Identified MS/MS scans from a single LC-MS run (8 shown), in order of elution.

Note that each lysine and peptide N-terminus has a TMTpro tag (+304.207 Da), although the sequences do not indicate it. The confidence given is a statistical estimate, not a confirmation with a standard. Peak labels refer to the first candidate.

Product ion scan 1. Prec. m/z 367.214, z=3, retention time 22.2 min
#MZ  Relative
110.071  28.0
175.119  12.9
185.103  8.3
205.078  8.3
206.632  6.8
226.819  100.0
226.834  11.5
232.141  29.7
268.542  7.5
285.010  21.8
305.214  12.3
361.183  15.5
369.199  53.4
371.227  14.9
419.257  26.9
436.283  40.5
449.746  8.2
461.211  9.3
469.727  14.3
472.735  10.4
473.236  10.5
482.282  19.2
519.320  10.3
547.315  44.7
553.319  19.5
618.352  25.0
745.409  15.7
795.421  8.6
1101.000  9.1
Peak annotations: 175.119: y(1) +R, 232.141: y(2) +G, 369.199: y(3) +H, 185.103: y(3)^2+, 482.282: y(4) +L, 553.319: y(5) +A, 419.257: b(2) +GG, 547.315: b(3) +Q, 618.352: b(4) +A, 519.320: a(3), 110.071: imm H, 305.214: cleaved tag
What it could be: {"GGQALHGR": "very strong"}
Theoretical neutral mass: 1098.6219 Da
Share of listed intensity explained: 48%
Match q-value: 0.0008
Species: Bdellovibrio bacteriovorus
Neutral mass: 1098.620 Da

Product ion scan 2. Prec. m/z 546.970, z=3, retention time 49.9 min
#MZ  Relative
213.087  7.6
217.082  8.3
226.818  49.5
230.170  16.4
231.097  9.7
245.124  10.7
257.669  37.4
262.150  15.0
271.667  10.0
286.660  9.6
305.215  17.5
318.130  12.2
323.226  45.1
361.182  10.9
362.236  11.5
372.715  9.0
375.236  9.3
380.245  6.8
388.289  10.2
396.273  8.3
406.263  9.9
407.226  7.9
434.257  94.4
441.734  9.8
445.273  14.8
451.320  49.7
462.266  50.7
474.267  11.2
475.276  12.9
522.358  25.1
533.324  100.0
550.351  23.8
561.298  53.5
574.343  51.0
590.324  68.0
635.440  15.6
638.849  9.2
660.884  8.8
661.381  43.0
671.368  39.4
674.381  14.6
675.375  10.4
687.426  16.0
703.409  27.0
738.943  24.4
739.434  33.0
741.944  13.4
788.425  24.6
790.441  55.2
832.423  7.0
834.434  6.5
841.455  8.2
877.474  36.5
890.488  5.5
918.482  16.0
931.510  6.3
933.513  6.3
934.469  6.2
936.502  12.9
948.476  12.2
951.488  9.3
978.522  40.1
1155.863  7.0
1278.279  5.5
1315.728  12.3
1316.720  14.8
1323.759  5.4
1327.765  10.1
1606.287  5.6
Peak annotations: 262.150: y(2) +SR, 375.236: y(3) +I, 462.266: y(4) +S, 590.324: y(5) +Q, 703.409: y(6) +L, 790.441: y(7) +S, 877.474: y(8) +S, 978.522: y(9) +T, 434.257: b(1) +E, 533.324: b(2) +V, 661.381: b(3) +Q, 936.502: b(6) +TSS, 245.124: y(2)-NH3, 286.660: y(5)-H2O^2+, 918.482: b(6)-H2O, 406.263: a(1), 305.215: cleaved tag
What it could be: {"EVQTSSLQSISR": "very strong"}
Theoretical neutral mass: 1637.8909 Da
Share of listed intensity explained: 42%
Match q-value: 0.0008
Species: Bdellovibrio bacteriovorus
Neutral mass: 1637.888 Da

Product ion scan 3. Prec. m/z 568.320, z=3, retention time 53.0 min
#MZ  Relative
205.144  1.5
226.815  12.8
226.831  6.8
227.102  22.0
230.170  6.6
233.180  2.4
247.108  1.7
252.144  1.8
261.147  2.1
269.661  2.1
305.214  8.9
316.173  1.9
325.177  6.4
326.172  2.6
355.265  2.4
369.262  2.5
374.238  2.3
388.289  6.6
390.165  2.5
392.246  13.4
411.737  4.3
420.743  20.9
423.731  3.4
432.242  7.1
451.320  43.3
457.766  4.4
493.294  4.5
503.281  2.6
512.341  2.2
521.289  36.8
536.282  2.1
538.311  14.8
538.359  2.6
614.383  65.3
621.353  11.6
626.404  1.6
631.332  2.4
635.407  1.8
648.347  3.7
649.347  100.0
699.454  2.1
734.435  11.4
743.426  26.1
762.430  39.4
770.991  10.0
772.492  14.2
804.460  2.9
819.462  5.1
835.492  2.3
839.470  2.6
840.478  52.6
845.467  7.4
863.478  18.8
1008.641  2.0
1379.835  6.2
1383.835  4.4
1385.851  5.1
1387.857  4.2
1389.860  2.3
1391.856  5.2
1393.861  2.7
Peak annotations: 451.320: y(1) +K, 614.383: y(2) +Y, 743.426: y(3) +E, 840.478: y(4) +P, 420.743: y(4)^2+, 392.246: b(1) +S, 521.289: b(2) +E, 649.347: b(3) +Q, 762.430: b(4) +L, 863.478: b(5) +T, 411.737: y(4)-H2O^2+, 503.281: b(2)-H2O, 631.332: b(3)-H2O, 845.467: b(5)-H2O, 493.294: a(2), 621.353: a(3), 734.435: a(4), 227.102: int(PE), 390.165: int(PEY), 305.214: cleaved tag
What it could be: {"SEQLTPEYK": "very strong"}
Theoretical neutral mass: 1701.9434 Da
Share of listed intensity explained: 74%
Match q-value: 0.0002
Species: Bdellovibrio bacteriovorus
Neutral mass: 1701.938 Da

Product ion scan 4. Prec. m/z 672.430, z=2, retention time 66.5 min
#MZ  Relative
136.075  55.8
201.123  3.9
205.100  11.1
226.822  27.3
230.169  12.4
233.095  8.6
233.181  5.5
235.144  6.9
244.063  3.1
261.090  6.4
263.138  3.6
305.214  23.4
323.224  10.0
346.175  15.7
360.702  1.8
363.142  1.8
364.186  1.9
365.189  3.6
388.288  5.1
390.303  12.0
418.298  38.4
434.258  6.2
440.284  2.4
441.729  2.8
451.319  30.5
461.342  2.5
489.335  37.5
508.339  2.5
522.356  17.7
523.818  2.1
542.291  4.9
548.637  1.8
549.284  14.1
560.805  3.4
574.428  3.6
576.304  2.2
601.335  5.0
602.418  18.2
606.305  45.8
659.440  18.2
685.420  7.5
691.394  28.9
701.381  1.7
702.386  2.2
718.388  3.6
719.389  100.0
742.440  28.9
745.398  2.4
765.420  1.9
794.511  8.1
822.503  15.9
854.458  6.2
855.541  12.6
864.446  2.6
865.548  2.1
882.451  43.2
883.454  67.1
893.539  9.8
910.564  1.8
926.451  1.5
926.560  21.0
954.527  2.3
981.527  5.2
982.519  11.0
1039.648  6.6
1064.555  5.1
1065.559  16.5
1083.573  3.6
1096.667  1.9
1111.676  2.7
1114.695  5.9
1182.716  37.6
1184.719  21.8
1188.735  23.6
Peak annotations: 451.319: y(1) +K, 522.356: y(2) +A, 685.420: y(3) +Y, 742.440: y(4) +G, 926.560: y(6) +AL, 418.298: b(1) +L, 489.335: b(2) +A, 602.418: b(3) +L, 659.440: b(4) +G, 822.503: b(5) +Y, 893.539: b(6) +A, 390.303: a(1), 461.342: a(2), 574.428: a(3), 794.511: a(5), 865.548: a(6), 136.075: imm Y, 305.214: cleaved tag
What it could be: {"LALGYAK": "very strong"}
Theoretical neutral mass: 1342.8470 Da
Share of listed intensity explained: 35%
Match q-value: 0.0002
Species: Bdellovibrio bacteriovorus
Neutral mass: 1342.845 Da

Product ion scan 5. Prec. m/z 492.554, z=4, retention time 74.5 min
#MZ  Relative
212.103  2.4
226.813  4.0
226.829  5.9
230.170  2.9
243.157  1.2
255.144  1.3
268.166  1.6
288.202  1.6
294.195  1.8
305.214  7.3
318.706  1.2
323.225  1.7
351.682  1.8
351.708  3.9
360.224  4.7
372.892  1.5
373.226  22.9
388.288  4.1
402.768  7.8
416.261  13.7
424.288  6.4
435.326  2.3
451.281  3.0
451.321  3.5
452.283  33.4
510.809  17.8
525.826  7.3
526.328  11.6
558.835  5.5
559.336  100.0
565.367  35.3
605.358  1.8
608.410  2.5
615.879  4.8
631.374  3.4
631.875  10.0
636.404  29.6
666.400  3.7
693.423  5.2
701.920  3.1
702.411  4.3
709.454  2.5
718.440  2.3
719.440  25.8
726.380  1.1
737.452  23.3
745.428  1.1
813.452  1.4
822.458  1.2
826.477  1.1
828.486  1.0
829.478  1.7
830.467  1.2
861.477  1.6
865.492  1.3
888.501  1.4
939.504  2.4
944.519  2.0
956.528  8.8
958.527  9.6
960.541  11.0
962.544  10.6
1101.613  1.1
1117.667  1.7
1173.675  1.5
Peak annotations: 288.202: y(2) +LR, 416.261: y(3) +Q, 510.809: y(6)^2+ +GKD, 1117.667: y(7) +P, 559.336: y(7)^2+, 373.226: y(7)^3+, 615.879: y(8)^2+ +L, 666.400: y(9)^2+ +T, 701.920: y(10)^2+ +A, 452.283: b(1) +F, 565.367: b(2) +L, 636.404: b(3) +A, 737.452: b(4) +T, 719.440: b(4)-H2O, 424.288: a(1), 608.410: a(3), 709.454: a(4), 268.166: int(LPG), 605.358: int(GKD), 702.411: int(PGKD), 830.467: int(PGKDQ), 305.214: cleaved tag
What it could be: {"FLATLPGKDQLR": "very strong"}
Theoretical neutral mass: 1966.1861 Da
Share of listed intensity explained: 68%
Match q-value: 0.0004
Species: Bdellovibrio bacteriovorus
Neutral mass: 1966.187 Da

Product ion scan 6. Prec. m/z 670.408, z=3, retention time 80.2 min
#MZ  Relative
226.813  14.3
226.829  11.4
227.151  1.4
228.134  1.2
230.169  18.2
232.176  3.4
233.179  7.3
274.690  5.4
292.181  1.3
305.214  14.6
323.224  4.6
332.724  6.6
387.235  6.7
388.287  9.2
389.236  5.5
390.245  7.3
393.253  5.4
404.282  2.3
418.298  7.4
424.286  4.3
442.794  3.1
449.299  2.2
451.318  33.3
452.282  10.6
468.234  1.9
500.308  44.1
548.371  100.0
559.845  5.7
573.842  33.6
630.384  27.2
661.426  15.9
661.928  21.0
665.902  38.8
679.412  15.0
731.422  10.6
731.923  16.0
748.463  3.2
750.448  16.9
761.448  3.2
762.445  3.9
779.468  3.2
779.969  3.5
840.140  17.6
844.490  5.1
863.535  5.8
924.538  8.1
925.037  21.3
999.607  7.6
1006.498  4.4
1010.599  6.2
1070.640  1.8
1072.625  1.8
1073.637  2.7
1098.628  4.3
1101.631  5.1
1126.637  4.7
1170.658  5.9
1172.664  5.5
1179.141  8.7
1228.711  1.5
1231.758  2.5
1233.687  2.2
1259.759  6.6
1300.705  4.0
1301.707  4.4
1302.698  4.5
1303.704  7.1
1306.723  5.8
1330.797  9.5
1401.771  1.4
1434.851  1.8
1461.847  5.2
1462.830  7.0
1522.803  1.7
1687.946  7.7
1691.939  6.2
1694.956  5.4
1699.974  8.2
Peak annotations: 451.318: y(1) +K, 548.371: y(2) +P, 274.690: y(2)^2+, 679.412: y(3) +M, 750.448: y(4) +A, 863.535: y(5) +I, 1010.599: y(6) +F, 779.468: y(8)^2+ +KD, 452.282: b(1) +F, 442.794: b(2)^2+ +K, 999.607: b(3) +D, 500.308: b(3)^2+, 573.842: b(4)^2+ +F, 1259.759: b(5) +I, 630.384: b(5)^2+, 1330.797: b(6) +A, 665.902: b(6)^2+, 1461.847: b(7) +M, 731.422: b(7)^2+, 424.286: a(1), 1231.758: a(5), 305.214: cleaved tag, 731.923: b(7)^2+ isotope, 779.969: y(8)^2+ isotope
What it could be: {"FKDFIAMPK": "very strong"}
Theoretical neutral mass: 2008.2001 Da
Share of listed intensity explained: 56%
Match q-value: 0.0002
Species: Bdellovibrio bacteriovorus
Neutral mass: 2008.202 Da

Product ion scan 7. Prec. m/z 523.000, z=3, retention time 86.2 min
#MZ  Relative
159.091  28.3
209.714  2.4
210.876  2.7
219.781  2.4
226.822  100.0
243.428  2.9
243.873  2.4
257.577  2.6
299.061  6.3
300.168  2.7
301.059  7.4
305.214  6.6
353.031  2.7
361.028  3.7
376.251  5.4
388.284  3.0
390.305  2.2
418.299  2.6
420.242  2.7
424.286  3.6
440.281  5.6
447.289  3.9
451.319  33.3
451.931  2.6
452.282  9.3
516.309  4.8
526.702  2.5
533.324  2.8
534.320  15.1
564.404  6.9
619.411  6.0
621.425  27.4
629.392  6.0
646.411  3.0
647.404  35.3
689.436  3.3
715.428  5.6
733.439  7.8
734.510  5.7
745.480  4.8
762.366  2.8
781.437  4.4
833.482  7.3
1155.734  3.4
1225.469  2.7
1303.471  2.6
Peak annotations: 451.319: y(1) +K, 564.404: y(2) +L, 621.425: y(3) +G, 734.510: y(4) +L, 376.251: b(1) +A, 447.289: b(2) +A, 534.320: b(3) +S, 647.404: b(4) +L, 833.482: b(5) +W, 452.282: y(5)-NH3^2+, 516.309: b(3)-H2O, 629.392: b(4)-H2O, 619.411: a(4), 300.168: int(LW), 159.091: imm W, 305.214: cleaved tag
What it could be: {"AASLWLGLK": "very strong"}
Theoretical neutral mass: 1565.9790 Da
Share of listed intensity explained: 50%
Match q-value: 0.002
Species: Bdellovibrio bacteriovorus
Neutral mass: 1565.978 Da

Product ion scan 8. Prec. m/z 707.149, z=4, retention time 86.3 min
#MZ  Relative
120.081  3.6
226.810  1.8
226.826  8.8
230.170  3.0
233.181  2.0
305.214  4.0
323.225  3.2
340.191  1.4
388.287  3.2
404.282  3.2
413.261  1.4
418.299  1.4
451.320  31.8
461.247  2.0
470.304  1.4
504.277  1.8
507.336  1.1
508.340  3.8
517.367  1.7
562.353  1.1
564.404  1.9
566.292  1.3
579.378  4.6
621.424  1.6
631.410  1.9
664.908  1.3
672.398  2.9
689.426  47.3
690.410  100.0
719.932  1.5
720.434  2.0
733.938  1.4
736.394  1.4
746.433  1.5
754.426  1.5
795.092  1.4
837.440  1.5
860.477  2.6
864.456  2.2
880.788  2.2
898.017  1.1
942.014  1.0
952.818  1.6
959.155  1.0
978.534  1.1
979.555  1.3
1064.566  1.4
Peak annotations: 451.320: y(1) +K, 508.340: y(2) +G, 621.424: y(3) +L, 754.426: y(11)^2+, 566.292: b(2) +M(+15.99)N, 736.394: b(4) +IG, 864.456: b(5) +Q, 942.014: b(14)^2+, 672.398: b(4)-CH4SO, 305.214: cleaved tag
What it could be: {"M(+15.99)NIGQILEVHLGWAAHNLGK": "strong"}
Theoretical neutral mass: 2824.5667 Da
Share of listed intensity explained: 19%
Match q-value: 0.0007
Species: Bdellovibrio bacteriovorus
Neutral mass: 2824.567 Da

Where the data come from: The sample analysed here came from Bdellovibrio bacteriovorus HD100. Cleavage enzyme: trypsin. Note that the instrument was Orbitrap Fusion Lumos.